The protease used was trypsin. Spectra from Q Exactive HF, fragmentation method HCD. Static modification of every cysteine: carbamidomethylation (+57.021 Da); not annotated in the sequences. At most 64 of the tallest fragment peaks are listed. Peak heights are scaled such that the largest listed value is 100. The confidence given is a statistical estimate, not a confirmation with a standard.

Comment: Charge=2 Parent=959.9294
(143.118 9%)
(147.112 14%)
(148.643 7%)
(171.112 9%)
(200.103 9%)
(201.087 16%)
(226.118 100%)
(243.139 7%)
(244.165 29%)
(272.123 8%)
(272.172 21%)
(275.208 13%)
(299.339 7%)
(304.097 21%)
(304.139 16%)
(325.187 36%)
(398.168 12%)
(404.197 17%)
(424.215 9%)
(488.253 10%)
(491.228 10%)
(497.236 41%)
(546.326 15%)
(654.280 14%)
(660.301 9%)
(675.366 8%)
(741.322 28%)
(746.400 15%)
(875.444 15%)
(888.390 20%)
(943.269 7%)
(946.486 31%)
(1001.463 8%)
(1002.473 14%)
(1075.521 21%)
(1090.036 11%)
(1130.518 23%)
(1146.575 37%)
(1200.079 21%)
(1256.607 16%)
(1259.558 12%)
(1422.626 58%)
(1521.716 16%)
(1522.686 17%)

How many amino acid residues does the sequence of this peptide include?
A total of 16 residues.

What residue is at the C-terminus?
K (lysine).

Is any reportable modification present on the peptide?
No, there is none to report.

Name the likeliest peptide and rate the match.
- GDPQVYEELFSYSCPK	high

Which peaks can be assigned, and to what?
y1 at 147.112, y2 at 244.165, internal-PQV at 325.187, b4 at 398.168, y3 at 404.197, internal-PQVY at 488.253, y4 at 491.228, b5 at 497.236, b6 at 660.301, y6 at 741.322, y7 at 888.390, y8 at 1001.463, y9 at 1130.518, y10 at 1259.558, y11 at 1422.626